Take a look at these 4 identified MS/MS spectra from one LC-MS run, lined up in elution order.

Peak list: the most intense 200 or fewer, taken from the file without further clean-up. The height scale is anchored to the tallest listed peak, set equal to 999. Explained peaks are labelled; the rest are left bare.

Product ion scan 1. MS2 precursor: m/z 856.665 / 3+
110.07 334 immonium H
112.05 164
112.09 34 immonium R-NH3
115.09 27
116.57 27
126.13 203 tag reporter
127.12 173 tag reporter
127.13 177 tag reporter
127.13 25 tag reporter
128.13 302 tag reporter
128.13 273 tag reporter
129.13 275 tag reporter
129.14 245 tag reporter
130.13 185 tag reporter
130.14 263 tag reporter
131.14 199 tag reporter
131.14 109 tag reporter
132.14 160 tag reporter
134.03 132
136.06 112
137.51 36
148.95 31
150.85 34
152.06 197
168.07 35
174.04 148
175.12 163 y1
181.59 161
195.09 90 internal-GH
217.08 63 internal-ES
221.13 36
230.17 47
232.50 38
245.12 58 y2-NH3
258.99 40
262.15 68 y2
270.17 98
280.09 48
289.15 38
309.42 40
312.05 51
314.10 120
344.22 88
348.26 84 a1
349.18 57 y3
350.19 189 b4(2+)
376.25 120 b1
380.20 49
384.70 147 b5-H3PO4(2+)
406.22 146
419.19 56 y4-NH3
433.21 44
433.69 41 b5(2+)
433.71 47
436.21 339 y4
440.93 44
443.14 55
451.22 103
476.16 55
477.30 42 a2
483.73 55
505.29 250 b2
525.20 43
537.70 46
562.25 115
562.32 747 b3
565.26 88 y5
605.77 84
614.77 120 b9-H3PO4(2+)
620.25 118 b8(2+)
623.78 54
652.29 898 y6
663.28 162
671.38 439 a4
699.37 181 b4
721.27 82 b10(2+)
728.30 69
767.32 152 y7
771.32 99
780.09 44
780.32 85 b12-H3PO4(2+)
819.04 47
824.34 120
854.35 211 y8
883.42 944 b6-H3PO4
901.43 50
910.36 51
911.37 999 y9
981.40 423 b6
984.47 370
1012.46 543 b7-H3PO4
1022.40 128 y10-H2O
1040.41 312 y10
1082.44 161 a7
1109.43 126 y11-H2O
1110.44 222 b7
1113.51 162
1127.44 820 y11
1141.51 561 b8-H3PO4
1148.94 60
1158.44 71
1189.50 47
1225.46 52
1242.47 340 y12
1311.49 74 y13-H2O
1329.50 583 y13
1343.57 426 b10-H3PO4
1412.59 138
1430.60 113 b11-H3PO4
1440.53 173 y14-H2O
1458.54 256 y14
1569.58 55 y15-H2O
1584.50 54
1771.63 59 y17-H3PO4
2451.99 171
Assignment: (tmtpro)-AEGHS(ph)DEESDSEGSDSESSSR
Estimated probability: 99%
Close rivals: -
Residues whose order the peaks leave open: none

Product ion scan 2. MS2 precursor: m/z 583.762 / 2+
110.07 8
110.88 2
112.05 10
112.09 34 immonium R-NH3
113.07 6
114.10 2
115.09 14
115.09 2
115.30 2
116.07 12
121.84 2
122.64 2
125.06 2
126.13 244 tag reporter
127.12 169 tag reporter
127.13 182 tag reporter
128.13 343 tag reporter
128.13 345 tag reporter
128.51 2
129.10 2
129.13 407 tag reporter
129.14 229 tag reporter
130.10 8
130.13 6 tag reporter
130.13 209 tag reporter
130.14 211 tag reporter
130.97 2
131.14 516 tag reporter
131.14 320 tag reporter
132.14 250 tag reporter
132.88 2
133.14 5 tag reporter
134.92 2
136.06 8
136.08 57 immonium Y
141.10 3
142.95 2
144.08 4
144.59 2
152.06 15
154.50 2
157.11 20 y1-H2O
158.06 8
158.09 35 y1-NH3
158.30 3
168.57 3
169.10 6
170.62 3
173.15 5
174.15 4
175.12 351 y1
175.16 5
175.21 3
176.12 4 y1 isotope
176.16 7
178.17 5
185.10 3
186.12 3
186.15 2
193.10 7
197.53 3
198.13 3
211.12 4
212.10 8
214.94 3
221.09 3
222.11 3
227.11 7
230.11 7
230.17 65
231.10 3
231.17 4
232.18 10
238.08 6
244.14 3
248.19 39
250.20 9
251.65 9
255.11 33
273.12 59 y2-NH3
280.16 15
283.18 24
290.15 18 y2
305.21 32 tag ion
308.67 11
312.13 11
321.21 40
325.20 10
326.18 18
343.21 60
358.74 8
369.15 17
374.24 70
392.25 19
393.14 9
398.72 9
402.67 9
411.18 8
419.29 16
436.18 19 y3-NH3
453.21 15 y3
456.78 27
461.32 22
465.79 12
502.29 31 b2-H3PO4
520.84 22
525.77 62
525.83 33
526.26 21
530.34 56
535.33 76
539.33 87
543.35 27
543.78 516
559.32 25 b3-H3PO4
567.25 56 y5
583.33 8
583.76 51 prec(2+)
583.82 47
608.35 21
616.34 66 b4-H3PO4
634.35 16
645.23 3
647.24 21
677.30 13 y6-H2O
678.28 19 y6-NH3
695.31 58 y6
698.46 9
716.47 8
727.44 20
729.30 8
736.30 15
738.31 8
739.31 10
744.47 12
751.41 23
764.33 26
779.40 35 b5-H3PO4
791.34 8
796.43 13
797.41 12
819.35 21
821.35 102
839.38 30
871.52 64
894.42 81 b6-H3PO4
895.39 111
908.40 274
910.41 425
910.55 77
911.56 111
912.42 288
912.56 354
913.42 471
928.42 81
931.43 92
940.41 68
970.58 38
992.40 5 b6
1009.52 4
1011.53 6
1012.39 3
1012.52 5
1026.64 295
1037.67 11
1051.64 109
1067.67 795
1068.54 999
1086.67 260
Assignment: (tmtpro)-S(ph)QGGYDR
Estimated probability: 90%
Close rivals: -
Residues whose order the peaks leave open: none

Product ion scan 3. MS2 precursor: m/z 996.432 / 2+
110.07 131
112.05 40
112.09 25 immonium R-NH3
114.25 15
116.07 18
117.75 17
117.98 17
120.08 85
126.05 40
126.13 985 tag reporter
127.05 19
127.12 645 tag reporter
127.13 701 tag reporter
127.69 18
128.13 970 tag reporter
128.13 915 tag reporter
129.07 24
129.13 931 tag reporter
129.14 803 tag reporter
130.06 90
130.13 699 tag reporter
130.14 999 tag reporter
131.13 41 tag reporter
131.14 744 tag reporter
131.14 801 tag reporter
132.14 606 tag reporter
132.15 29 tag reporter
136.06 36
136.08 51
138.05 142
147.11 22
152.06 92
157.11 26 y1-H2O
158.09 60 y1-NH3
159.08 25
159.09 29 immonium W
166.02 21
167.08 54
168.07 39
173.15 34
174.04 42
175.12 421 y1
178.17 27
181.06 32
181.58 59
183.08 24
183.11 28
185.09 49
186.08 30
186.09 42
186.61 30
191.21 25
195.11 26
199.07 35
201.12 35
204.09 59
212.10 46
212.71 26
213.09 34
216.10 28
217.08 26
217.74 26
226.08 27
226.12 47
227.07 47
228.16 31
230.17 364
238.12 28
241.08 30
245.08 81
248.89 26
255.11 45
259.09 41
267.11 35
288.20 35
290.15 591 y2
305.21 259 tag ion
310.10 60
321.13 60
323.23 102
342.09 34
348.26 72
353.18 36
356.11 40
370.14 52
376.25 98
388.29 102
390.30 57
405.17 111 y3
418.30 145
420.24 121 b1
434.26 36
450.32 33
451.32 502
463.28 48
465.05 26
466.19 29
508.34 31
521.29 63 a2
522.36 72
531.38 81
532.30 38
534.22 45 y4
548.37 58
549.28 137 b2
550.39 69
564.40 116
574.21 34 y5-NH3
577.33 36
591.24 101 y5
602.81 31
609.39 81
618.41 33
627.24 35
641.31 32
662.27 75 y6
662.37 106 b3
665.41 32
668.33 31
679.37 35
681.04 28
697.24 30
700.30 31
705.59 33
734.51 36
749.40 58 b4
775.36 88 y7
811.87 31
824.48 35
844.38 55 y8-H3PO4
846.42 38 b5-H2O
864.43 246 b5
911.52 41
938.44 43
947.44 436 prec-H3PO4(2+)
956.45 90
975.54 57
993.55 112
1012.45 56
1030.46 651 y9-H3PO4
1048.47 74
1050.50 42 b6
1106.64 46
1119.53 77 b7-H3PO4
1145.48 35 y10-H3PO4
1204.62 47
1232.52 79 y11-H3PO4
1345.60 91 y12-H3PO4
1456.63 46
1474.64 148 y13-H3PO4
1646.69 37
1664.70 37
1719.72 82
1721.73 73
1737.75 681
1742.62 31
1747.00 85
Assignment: (tmtpro)-DELSDWS(ph)LAGEDDR
Estimated probability: 99%
Close rivals: -
Residues whose order the peaks leave open: none

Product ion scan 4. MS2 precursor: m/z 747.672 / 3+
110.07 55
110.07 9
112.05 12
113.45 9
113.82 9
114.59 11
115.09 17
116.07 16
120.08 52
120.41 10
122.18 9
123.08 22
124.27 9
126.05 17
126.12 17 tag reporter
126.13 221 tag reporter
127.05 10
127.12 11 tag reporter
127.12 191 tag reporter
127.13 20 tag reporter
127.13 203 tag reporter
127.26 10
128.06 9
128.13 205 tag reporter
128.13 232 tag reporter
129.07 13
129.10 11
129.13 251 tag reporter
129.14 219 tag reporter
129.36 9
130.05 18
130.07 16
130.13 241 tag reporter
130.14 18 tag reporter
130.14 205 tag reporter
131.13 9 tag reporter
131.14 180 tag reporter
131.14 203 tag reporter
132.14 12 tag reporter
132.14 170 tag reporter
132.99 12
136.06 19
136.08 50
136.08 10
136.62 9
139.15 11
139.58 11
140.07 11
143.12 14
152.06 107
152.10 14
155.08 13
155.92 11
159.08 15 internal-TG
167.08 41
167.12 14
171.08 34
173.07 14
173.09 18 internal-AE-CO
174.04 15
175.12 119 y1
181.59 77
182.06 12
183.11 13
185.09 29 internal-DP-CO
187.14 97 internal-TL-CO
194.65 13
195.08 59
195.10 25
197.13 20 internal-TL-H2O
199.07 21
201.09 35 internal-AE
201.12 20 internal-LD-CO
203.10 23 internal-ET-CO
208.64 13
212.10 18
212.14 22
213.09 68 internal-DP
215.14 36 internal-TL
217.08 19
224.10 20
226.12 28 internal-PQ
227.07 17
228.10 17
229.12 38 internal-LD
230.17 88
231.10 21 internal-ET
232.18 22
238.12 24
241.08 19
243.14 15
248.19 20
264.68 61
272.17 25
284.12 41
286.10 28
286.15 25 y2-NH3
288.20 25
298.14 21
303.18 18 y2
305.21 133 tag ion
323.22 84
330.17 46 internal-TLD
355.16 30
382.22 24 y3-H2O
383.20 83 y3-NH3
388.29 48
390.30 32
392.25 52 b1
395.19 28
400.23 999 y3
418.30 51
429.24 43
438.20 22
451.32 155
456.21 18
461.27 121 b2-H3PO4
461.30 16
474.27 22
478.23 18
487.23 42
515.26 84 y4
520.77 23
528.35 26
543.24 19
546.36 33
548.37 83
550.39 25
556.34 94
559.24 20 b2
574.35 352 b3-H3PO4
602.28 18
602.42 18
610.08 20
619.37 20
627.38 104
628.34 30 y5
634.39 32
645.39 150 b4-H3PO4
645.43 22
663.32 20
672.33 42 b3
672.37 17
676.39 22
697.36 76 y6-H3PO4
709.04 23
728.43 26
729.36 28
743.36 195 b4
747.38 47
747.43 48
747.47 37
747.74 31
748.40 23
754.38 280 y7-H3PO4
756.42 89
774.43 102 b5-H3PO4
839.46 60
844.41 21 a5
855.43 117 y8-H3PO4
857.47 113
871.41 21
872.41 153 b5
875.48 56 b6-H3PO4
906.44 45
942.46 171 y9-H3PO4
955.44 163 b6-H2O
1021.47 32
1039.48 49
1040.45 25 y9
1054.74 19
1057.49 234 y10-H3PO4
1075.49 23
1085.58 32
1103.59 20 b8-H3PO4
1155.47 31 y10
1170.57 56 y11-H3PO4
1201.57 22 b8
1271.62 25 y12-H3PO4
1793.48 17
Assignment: (tmtpro)-SS(ph)LAETLDSTGS(ph)LDPQR
Estimated probability: 95%
Close rivals: -
Residues whose order the peaks leave open: T6-L7, S9-S12

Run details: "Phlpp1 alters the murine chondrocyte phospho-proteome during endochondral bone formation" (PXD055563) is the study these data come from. Sample origin: Mus musculus. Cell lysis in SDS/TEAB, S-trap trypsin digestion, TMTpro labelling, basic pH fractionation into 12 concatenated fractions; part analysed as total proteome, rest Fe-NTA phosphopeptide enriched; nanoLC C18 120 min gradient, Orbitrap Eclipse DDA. Recorded for this sample: material: chondrocytes; extract: phosphopeptide enriched (Fe-NTA); fraction: 03. Cleaved with trypsin.